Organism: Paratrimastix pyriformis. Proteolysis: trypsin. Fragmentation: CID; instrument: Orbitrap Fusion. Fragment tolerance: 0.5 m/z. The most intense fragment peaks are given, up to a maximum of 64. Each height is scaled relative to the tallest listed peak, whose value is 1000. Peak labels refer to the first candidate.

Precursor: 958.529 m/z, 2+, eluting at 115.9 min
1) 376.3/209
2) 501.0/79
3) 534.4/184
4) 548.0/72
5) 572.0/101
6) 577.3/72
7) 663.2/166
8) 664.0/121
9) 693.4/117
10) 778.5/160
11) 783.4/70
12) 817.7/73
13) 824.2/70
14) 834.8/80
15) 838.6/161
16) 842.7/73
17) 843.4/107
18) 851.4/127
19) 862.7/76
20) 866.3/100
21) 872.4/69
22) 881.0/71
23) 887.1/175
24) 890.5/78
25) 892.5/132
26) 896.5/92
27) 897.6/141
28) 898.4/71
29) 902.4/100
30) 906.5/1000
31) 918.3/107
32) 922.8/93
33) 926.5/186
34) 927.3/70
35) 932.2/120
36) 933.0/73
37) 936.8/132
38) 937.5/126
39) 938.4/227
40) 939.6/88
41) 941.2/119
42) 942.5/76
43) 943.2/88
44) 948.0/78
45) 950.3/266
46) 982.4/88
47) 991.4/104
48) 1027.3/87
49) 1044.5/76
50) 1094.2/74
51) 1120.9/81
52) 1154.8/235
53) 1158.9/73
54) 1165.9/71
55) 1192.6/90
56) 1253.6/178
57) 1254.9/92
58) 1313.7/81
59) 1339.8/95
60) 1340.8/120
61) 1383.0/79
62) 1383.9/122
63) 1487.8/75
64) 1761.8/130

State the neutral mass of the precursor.
Mass (neutral) 1915.043 Da, computed as (m/z − 1.00728) × 2.

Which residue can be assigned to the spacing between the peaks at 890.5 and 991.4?
A gap of 100.9 fits threonine (T), residue mass 101.0.

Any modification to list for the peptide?
Yes, the peptide carries a TMT 6/10/11-plex tag on the N-terminus and a TMT 6/10/11-plex tag on K13.

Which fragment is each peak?
1154.8 = b8; 376.3 = y1; 534.4 = y3; 1253.6 = b9; 663.2 = y4; 778.5 = b5; 897.6 = a6; 991.4 = y7; 1339.8 = y10; 1383.0 = b10; 890.5 = y6; 577.3 = b3; 872.4 = y6-H2O

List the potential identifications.
(tmt)-SIFSNFTQVESAK(tmt) (confidence 99%)

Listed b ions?
b3, b5, b8, b9 and b10.

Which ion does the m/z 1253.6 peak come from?
The peak at m/z 1253.6 is assigned to b9, which represents the first 9 residues (SIFSNFTQV), charge 1+.

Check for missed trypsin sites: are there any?
The peptide contains none.

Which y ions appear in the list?
y1, y3, y4, y6, y7 and y10.